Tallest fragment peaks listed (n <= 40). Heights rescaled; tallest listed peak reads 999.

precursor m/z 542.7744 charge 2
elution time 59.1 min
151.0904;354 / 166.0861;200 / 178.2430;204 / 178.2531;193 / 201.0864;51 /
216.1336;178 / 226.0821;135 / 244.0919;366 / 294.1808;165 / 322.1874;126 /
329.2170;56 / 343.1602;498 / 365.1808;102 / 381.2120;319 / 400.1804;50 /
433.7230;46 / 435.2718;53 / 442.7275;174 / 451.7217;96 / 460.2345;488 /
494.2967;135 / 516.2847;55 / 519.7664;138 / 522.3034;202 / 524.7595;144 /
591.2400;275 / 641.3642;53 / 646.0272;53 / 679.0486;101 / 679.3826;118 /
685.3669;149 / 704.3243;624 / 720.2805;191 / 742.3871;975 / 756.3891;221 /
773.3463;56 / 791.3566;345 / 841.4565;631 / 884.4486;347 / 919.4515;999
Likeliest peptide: NEVGYSIRF
How sure: almost certain
Other contenders: none
Mass error: -0.6 ppm; Share of listed intensity explained: 41%; Bonds covered: 7 of 8; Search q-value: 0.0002; Organism: Homo sapiens; Precursor neutral mass: 1083.534 Da; Residues whose order the peaks leave open: N1-E2
Interpreted peaks: 166.0861 is y1; 226.0821 is b2-H2O; 244.0919 is b2; 322.1874 is y2; 343.1602 is b3; 400.1804 is b4; 435.2718 is y3; 451.7217 is b8-NH3^2; 460.2345 is b8^2; 522.3034 is y4; 685.3669 is y5; 742.3871 is y6; 841.4565 is y7
Looks chimeric with: AEQDFISKF (2+, m/z 542.77): 201.0864 is b2; 294.1808 is y2; 381.2120 is y3; 494.2967 is y4; 591.2400 is b5; 641.3642 is y5; 704.3243 is b6; 756.3891 is y6; 791.3566 is b7; 884.4486 is y7; 919.4515 is b8

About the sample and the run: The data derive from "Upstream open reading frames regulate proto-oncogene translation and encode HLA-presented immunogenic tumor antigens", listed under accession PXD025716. The biological material was derived from Homo sapiens. Sample details: material: CD34-enriched hematopoietic progenitor cells from mobilized blood; clinical group: benign (no hematological malignancy); extract: HLA class I peptides (W6/32 immunoaffinity); method: nano-LC-MS/MS, Orbitrap Fusion Lumos, CID, positive. These peptides were analyzed without prior protease digestion. Fragment ions were generated by CID.